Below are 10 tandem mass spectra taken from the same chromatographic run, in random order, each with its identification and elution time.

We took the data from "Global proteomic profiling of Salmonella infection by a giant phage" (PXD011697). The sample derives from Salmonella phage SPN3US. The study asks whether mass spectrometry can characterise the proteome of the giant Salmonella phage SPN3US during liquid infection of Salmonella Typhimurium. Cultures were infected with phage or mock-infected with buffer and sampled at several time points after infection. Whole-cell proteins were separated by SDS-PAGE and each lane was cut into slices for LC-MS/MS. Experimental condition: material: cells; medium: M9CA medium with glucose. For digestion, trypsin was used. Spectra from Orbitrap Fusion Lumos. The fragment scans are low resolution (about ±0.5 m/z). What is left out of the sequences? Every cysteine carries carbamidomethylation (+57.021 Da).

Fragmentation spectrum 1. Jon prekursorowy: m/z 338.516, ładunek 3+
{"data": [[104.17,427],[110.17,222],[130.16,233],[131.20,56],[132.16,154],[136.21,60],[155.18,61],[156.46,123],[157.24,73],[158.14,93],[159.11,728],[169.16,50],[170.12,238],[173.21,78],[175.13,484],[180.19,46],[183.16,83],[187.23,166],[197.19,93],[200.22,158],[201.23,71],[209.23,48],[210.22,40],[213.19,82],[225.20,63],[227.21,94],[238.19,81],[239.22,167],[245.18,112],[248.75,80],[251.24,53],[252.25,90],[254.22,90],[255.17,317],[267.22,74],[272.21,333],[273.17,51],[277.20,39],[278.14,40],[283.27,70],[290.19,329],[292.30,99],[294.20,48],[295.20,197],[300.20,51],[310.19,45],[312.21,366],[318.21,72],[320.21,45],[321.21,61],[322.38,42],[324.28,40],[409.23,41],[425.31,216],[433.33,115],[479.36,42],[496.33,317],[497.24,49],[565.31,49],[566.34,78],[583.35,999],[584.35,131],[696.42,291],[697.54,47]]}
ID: MWLSAIHR
Chance of being right: 99%
Peaks accounted for:
| m/z | ion |
|---|---|
| 104.17 | imm. M |
| 110.17 | imm. H |
| 158.14 | y1-NH3 |
| 159.11 | imm. W |
| 175.13 | y1 |
| 213.19 | y3++ |
| 248.75 | y4++ |
| 290.19 | a2 |
| 292.30 | y5++ |
| 294.20 | y2-H2O |
| 300.20 | b2-H2O |
| 312.21 | y2 |
| 318.21 | b2 |
| 425.31 | y3 |
| 496.33 | y4 |
| 497.24 | y4 M+1 |
| 565.31 | y5-H2O |
| 566.34 | y5-NH3 |
| 583.35 | y5 |
| 584.35 | y5 M+1 |
| 696.42 | y6 |
| 697.54 | y6 M+1 |
Recorded at 52.5 min

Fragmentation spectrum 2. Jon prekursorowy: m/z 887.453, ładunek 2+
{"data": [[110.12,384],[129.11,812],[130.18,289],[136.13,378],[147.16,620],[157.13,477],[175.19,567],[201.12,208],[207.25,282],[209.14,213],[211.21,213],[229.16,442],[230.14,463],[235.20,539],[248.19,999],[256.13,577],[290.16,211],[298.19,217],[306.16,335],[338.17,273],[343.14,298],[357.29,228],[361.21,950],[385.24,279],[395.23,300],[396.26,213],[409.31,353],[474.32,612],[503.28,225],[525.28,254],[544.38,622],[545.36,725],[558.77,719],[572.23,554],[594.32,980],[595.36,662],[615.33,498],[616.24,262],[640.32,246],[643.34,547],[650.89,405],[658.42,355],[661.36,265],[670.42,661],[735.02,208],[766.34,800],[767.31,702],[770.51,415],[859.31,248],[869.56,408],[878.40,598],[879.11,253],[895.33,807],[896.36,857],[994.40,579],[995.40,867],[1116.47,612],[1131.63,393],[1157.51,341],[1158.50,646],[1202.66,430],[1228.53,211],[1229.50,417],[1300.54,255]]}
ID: YAAEHATDEQIALLTK
Chance of being right: 99%
Peaks accounted for:
| m/z | ion |
|---|---|
| 110.12 | imm. H |
| 129.11 | y1-H2O |
| 147.16 | y1 |
| 207.25 | a2 |
| 235.20 | b2 |
| 248.19 | y2 |
| 306.16 | b3 |
| 361.21 | y3 |
| 474.32 | y4 |
| 545.36 | y5 |
| 558.77 | b10++ |
| 572.23 | b5 |
| 615.33 | a6 or b11++ |
| 643.34 | b6 |
| 658.42 | y6 |
| 661.36 | y12-H2O++ |
| 670.42 | y12++ |
| 735.02 | y13++ |
| 770.51 | y14++ |
| 859.31 | b8 |
| 878.40 | precursor-H2O++ |
| 1116.47 | b10 |
| 1131.63 | y10 |
| 1202.66 | y11 |
| 1229.50 | b11 |
| 1300.54 | b12 |
Recorded at 56.6 min

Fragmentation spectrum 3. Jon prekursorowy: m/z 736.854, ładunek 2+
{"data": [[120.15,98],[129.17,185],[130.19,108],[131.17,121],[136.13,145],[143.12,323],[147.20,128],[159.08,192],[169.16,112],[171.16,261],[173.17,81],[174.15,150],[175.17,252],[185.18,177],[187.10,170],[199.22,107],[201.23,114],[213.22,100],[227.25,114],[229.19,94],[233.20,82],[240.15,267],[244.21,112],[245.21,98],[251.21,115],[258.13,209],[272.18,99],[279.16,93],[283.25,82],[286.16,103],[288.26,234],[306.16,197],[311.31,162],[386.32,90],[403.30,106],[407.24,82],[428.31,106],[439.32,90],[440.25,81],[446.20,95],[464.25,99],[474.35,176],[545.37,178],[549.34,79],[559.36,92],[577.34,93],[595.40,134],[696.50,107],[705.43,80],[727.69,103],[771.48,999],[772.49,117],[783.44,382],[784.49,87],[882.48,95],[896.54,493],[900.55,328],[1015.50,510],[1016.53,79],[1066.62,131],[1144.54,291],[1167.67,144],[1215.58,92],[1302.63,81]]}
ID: GLSAEDEPEAWLR
Chance of being right: 99%
Peaks accounted for:
| m/z | ion |
|---|---|
| 143.12 | a2 |
| 159.08 | imm. W |
| 171.16 | b2 |
| 175.17 | y1 |
| 240.15 | b3-H2O |
| 258.13 | b3 |
| 288.26 | y2 |
| 311.31 | b4-H2O |
| 386.32 | y6++ |
| 474.35 | y3 |
| 545.37 | y4 |
| 771.48 | y6 |
| 772.49 | y6 M+1 |
| 882.48 | y7-H2O |
| 900.55 | y7 |
| 1015.50 | y8 |
| 1016.53 | y8 M+1 |
| 1144.54 | y9 |
| 1215.58 | y10 |
| 1302.63 | y11 |
Recorded at 66.8 min

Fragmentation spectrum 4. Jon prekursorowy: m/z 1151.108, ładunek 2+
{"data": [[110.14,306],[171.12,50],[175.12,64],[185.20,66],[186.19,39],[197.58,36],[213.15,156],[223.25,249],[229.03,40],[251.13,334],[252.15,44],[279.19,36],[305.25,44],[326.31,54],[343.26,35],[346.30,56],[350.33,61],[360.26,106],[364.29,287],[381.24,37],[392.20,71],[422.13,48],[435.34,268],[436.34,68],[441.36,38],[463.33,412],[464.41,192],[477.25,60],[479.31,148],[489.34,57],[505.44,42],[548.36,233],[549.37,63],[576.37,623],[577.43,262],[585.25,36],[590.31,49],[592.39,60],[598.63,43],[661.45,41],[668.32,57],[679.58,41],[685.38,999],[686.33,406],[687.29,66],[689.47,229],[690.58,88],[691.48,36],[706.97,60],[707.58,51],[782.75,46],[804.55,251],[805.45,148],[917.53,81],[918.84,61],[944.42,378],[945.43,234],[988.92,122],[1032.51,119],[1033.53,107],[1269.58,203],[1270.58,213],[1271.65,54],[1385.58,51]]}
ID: VLLHLIDIDPIDGSDPVENAR
Chance of being right: 99%
Peaks accounted for:
| m/z | ion |
|---|---|
| 110.14 | imm. H |
| 175.12 | y1 |
| 185.20 | a2 |
| 213.15 | b2 |
| 229.03 | y2-NH3 |
| 326.31 | b3 |
| 343.26 | y3-NH3 |
| 360.26 | y3 |
| 435.34 | a4 |
| 463.33 | b4 |
| 489.34 | y4 |
| 548.36 | a5 |
| 576.37 | b5 |
| 577.43 | b5 M+1 |
| 661.45 | a6 |
| 668.32 | y6-NH3 |
| 685.38 | y6 |
| 686.33 | y6 M+1 |
| 689.47 | b6 |
| 690.58 | b6 M+1 |
| 804.55 | b7 |
| 805.45 | b7 M+1 |
| 917.53 | b8 |
| 944.42 | y9 |
| 945.43 | y9 M+1 |
| 988.92 | y18++ |
| 1032.51 | b9 |
| 1269.58 | y12 |
Recorded at 87.0 min

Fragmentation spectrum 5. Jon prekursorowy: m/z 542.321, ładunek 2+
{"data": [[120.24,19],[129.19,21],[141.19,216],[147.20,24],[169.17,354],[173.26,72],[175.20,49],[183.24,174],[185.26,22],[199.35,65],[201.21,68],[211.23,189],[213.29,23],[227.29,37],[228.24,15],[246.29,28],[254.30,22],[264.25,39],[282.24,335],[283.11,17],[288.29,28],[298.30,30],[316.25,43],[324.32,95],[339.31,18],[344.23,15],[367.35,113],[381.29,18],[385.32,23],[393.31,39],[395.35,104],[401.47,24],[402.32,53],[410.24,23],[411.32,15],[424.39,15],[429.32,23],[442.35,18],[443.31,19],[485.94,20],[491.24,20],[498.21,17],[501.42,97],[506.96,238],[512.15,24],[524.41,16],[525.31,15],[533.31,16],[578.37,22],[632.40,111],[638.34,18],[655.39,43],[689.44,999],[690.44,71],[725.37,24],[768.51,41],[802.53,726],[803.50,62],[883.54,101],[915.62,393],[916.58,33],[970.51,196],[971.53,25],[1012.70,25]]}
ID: APLLGMVNIR
Chance of being right: 99%
Peaks accounted for:
| m/z | ion |
|---|---|
| 141.19 | a2 |
| 169.17 | b2 |
| 175.20 | y1 |
| 254.30 | a3 |
| 264.25 | b3-H2O |
| 282.24 | b3 |
| 288.29 | y2 |
| 367.35 | a4 |
| 385.32 | y3-NH3 |
| 395.35 | b4 |
| 402.32 | y3 |
| 501.42 | y4 |
| 506.96 | y9++ |
| 632.40 | y5 |
| 689.44 | y6 |
| 690.44 | y6 M+1 |
| 768.51 | a8 |
| 802.53 | y7 |
| 803.50 | y7 M+1 |
| 915.62 | y8 |
| 916.58 | y8 M+1 |
| 1012.70 | y9 |
Recorded at 69.7 min

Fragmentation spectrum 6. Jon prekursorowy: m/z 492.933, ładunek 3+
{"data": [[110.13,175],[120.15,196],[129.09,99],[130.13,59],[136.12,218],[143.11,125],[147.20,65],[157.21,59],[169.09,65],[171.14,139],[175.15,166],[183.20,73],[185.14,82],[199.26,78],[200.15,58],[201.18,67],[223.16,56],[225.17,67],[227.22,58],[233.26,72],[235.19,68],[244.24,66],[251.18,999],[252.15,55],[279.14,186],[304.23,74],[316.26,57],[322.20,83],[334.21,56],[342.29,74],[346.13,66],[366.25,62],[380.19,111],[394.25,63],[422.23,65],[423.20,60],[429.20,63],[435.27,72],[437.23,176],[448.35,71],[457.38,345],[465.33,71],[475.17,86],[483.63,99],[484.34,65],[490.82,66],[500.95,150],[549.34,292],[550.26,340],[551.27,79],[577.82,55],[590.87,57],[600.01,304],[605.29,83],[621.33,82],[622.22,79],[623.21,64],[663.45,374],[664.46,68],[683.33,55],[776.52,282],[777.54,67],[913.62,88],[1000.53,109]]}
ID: DYTPSHLLLYVR
Chance of being right: 99%
Peaks accounted for:
| m/z | ion |
|---|---|
| 110.13 | imm. H |
| 136.12 | imm. Y |
| 157.21 | y1-H2O |
| 175.15 | y1 |
| 251.18 | a2 |
| 279.14 | b2 |
| 380.19 | b3 |
| 437.23 | y3 |
| 457.38 | y7++ |
| 500.95 | y8++ |
| 549.34 | y9++ |
| 550.26 | y4 |
| 551.27 | y4 M+1 |
| 600.01 | y10++ |
| 663.45 | y5 |
| 664.46 | y5 M+1 |
| 683.33 | b6-H2O |
| 776.52 | y6 |
| 777.54 | y6 M+1 |
| 913.62 | y7 |
| 1000.53 | y8 |
Recorded at 74.6 min

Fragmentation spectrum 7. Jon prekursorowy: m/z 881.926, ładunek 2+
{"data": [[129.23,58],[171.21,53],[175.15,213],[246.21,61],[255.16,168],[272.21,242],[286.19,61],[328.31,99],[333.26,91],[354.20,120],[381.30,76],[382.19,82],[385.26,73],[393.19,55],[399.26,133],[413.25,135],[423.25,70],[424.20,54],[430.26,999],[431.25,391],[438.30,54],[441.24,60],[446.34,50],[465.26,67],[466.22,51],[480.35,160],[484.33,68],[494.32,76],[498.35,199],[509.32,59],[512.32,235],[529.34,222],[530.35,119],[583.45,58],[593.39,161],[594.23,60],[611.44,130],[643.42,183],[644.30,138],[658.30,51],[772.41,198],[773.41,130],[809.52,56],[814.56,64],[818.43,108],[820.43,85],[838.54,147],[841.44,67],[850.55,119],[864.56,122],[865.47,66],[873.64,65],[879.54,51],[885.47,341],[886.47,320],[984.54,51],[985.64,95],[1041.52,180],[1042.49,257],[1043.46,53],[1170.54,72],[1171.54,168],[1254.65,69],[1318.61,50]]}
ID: AGLGM(ox)M(ox)EGVLENVPSAR
Chance of being right: 99%
Peaks accounted for:
| m/z | ion |
|---|---|
| 129.23 | b2 |
| 175.15 | y1 |
| 246.21 | y2 |
| 333.26 | y3 |
| 413.25 | y4-NH3 |
| 430.26 | y4 |
| 431.25 | y4 M+1 |
| 446.34 | b5 |
| 512.32 | y5-NH3 or y10-H2O++ |
| 529.34 | y5 |
| 593.39 | b6 |
| 594.23 | b6 M+1 |
| 643.42 | y6 |
| 772.41 | y7 |
| 885.47 | y8 |
| 984.54 | y9 |
| 1041.52 | y10 |
| 1170.54 | y11 |
Recorded at 58.0 min

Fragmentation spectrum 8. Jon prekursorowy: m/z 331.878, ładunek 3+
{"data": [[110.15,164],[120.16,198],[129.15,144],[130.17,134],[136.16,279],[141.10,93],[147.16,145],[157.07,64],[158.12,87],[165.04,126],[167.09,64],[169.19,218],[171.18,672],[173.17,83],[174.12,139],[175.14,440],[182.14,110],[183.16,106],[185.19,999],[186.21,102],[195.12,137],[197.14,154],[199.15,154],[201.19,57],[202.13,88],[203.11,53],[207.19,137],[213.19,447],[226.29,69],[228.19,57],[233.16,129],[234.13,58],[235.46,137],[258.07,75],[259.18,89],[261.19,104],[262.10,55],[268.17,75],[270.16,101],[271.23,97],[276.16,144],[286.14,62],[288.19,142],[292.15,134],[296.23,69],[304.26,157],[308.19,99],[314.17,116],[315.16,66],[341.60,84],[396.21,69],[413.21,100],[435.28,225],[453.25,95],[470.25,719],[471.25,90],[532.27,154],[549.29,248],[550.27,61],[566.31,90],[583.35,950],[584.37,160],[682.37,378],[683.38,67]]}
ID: VVLVIGHTR
Chance of being right: 99%
Peaks accounted for:
| m/z | ion |
|---|---|
| 110.15 | imm. H |
| 157.07 | y1-H2O |
| 158.12 | y1-NH3 |
| 171.18 | a2 |
| 175.14 | y1 |
| 199.15 | b2 |
| 258.07 | y2-H2O |
| 259.18 | y2-NH3 |
| 276.16 | y2 |
| 292.15 | y5++ |
| 396.21 | y3-NH3 |
| 413.21 | y3 |
| 470.25 | y4 |
| 471.25 | y4 M+1 |
| 583.35 | y5 |
| 584.37 | y5 M+1 |
| 682.37 | y6 |
| 683.38 | y6 M+1 |
Recorded at 42.7 min

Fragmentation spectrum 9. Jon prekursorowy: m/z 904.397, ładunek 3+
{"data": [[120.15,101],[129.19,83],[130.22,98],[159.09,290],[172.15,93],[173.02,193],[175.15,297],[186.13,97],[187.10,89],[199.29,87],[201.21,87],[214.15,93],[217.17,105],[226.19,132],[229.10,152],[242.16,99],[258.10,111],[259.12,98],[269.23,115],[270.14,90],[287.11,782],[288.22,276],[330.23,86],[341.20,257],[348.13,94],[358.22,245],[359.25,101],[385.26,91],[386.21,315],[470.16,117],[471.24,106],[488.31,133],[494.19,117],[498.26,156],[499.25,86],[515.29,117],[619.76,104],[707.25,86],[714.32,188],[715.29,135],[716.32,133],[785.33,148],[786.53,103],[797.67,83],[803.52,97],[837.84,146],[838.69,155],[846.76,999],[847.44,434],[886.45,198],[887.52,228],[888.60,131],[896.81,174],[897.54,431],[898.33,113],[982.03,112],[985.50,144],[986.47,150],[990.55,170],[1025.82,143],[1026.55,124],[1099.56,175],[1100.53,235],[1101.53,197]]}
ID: DGNVEFAWTPNENHDVTAGYGFDR
Chance of being right: 99%
Peaks accounted for:
| m/z | ion |
|---|---|
| 120.15 | imm. F |
| 159.09 | imm. W |
| 173.02 | b2 |
| 175.15 | y1 |
| 287.11 | b3 |
| 386.21 | b4 |
| 494.19 | y4 |
| 515.29 | b5 |
| 714.32 | y6 |
| 785.33 | y7 |
| 846.76 | y15++ |
| 847.44 | y22+++ |
| 886.45 | y8 |
| 985.50 | y9 |
| 1025.82 | y18++ |
| 1100.53 | y10 |
| 1101.53 | y10 M+1 |
Recorded at 74.2 min

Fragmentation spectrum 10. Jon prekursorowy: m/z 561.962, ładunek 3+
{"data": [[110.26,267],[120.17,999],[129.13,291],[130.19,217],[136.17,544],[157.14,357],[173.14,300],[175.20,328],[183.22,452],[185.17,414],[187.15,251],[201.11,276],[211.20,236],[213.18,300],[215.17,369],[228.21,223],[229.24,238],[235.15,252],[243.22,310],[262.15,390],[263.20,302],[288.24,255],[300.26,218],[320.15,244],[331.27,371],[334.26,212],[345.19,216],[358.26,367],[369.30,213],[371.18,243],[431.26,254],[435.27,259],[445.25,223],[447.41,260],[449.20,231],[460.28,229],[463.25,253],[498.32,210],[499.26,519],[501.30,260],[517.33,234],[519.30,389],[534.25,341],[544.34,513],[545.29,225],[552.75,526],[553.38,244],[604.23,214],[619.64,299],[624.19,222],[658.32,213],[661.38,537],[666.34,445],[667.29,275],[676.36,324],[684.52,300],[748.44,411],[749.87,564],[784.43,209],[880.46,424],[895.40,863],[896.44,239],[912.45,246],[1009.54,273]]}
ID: FATENIIFSPEFLR
Chance of being right: 99%
Peaks accounted for:
| m/z | ion |
|---|---|
| 110.26 | b2++ |
| 120.17 | imm. F |
| 157.14 | y1-H2O |
| 175.20 | y1 |
| 201.11 | b2-H2O |
| 288.24 | y2 |
| 320.15 | b3 |
| 331.27 | y5++ |
| 431.26 | b4-H2O |
| 435.27 | y3 |
| 449.20 | b4 |
| 658.32 | b6-H2O |
| 661.38 | y5 |
| 676.36 | b6 |
| 748.44 | y6 |
| 895.40 | y7 |
| 896.44 | y7 M+1 |
Recorded at 89.3 min